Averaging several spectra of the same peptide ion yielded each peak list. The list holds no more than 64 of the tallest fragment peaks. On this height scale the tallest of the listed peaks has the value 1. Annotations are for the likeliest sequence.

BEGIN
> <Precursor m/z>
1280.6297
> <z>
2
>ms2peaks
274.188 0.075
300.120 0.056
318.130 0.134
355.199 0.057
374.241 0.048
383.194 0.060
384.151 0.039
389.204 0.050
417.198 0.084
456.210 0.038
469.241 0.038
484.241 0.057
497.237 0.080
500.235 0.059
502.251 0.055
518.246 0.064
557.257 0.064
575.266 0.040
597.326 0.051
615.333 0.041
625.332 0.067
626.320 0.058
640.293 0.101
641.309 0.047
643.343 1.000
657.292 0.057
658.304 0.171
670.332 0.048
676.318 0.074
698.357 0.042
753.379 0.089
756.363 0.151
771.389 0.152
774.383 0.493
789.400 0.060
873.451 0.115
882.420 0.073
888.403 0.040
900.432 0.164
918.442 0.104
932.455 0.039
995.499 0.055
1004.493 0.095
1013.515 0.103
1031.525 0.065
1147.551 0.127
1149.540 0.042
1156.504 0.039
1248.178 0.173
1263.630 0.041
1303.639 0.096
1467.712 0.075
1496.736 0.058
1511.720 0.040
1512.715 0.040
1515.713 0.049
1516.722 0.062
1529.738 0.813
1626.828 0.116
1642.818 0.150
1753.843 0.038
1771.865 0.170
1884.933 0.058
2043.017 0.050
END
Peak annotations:
m/z 643.343: y6
m/z 1529.738: y14
m/z 774.383: y7
m/z 658.304: b7-H2O
m/z 1771.865: y16
m/z 900.432: b9-H2O
m/z 771.389: b8-H2O
m/z 1642.818: y15
m/z 318.130: b3
m/z 1147.551: y10
m/z 873.451: y8
m/z 918.442: b9
m/z 1013.515: b10-H2O
m/z 1303.639: y12
m/z 1004.493: y9
m/z 417.198: b4
m/z 497.237: internal PGDNI
m/z 676.318: b7
m/z 625.332: y6-H2O
m/z 1031.525: b10
m/z 518.246: b5
m/z 557.257: b6-H2O
m/z 789.400: b8
m/z 383.194: internal PEGV
m/z 500.235: b5-H2O
m/z 626.320: y6-NH3
m/z 1884.933: y17
m/z 657.292: internal PEGVE[Methyl]M
m/z 300.120: b3-H2O
m/z 2043.017: y19
m/z 389.204: a4
m/z 374.241: y3
m/z 1512.715: y14-NH3
m/z 575.266: b6
m/z 1511.720: y14-H2O
m/z 384.151: internal PGDN
m/z 1753.843: y16-H2O
Putative peptide: TTDVTGTIELPEGVE[Methyl]MVMPGDNIK
ID confidence: 99%
Alternatives: -
Modified residues: methylation on E15
Chemical formula: C109H182N26O40S2
Theoretical neutral mass: 2559.2448 Da
Intensity explained: 75%
Residues whose order the peaks leave open: T1-D3, P11-E12, G13-V14, P19-D21, N22-K24

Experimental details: Taxon: Escherichia coli. Fragmentation was done with HCD.